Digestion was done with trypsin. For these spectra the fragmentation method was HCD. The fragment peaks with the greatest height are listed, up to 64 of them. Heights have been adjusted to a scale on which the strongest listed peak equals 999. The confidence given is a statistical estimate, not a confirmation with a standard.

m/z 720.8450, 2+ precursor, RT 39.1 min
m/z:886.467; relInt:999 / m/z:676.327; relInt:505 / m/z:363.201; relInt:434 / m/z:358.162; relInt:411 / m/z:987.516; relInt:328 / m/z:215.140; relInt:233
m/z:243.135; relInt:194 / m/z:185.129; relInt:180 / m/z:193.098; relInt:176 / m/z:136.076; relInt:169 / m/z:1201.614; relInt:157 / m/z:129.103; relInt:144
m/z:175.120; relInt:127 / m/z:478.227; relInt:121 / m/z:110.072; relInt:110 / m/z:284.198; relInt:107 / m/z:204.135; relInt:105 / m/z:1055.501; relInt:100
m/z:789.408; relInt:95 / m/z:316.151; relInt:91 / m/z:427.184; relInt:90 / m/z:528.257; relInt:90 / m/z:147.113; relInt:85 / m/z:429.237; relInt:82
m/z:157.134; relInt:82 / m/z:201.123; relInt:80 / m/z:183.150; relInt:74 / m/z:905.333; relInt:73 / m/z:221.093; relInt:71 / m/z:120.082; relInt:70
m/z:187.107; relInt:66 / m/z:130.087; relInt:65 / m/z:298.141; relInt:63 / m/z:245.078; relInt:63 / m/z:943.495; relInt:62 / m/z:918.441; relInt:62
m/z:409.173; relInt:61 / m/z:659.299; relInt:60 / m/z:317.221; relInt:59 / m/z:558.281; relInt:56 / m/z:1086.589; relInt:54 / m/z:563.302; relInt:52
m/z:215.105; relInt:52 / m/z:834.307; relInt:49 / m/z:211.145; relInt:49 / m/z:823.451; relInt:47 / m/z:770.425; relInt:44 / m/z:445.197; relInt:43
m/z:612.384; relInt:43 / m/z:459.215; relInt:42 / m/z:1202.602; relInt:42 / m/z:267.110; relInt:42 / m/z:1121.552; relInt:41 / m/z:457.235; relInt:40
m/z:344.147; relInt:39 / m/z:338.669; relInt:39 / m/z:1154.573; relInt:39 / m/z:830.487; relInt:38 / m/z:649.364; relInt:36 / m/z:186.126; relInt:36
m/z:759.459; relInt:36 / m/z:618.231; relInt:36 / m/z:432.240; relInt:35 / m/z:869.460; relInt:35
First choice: EGTGSDAFILM(ox)QR, 45%; else IEDDYVMGEALGK at M+1, 5%; else something unlisted, 50%
Another sequence also explains some of the peaks.
Measured neutral mass: 1439.675 Da
Peak annotations for the first candidate:
m/z:886.467; relInt:999; annotation:? / m/z:676.327; relInt:505; annotation:? / m/z:363.201; relInt:434; annotation:? / m/z:358.162; relInt:411; annotation:? / m/z:987.516; relInt:328; annotation:? / m/z:215.140; relInt:233; annotation:?
m/z:243.135; relInt:194; annotation:? / m/z:185.129; relInt:180; annotation:? / m/z:193.098; relInt:176; annotation:? / m/z:136.076; relInt:169; annotation:? / m/z:1201.614; relInt:157; annotation:? / m/z:129.103; relInt:144; annotation:?
m/z:175.120; relInt:127; annotation:y1 / m/z:478.227; relInt:121; annotation:? / m/z:110.072; relInt:110; annotation:? / m/z:284.198; relInt:107; annotation:? / m/z:204.135; relInt:105; annotation:? / m/z:1055.501; relInt:100; annotation:?
m/z:789.408; relInt:95; annotation:? / m/z:316.151; relInt:91; annotation:? / m/z:427.184; relInt:90; annotation:? / m/z:528.257; relInt:90; annotation:? / m/z:147.113; relInt:85; annotation:? / m/z:429.237; relInt:82; annotation:?
m/z:157.134; relInt:82; annotation:? / m/z:201.123; relInt:80; annotation:? / m/z:183.150; relInt:74; annotation:? / m/z:905.333; relInt:73; annotation:? / m/z:221.093; relInt:71; annotation:? / m/z:120.082; relInt:70; annotation:imm. F
m/z:187.107; relInt:66; annotation:? / m/z:130.087; relInt:65; annotation:? / m/z:298.141; relInt:63; annotation:? / m/z:245.078; relInt:63; annotation:? / m/z:943.495; relInt:62; annotation:? / m/z:918.441; relInt:62; annotation:?
m/z:409.173; relInt:61; annotation:? / m/z:659.299; relInt:60; annotation:? / m/z:317.221; relInt:59; annotation:? / m/z:558.281; relInt:56; annotation:? / m/z:1086.589; relInt:54; annotation:? / m/z:563.302; relInt:52; annotation:y4
m/z:215.105; relInt:52; annotation:? / m/z:834.307; relInt:49; annotation:? / m/z:211.145; relInt:49; annotation:? / m/z:823.451; relInt:47; annotation:y6 / m/z:770.425; relInt:44; annotation:? / m/z:445.197; relInt:43; annotation:?
m/z:612.384; relInt:43; annotation:y5-CH4SO / m/z:459.215; relInt:42; annotation:? / m/z:1202.602; relInt:42; annotation:? / m/z:267.110; relInt:42; annotation:? / m/z:1121.552; relInt:41; annotation:? / m/z:457.235; relInt:40; annotation:?
m/z:344.147; relInt:39; annotation:? / m/z:338.669; relInt:39; annotation:? / m/z:1154.573; relInt:39; annotation:? / m/z:830.487; relInt:38; annotation:y7-CH4SO / m/z:649.364; relInt:36; annotation:? / m/z:186.126; relInt:36; annotation:?
m/z:759.459; relInt:36; annotation:? / m/z:618.231; relInt:36; annotation:b7 / m/z:432.240; relInt:35; annotation:? / m/z:869.460; relInt:35; annotation:?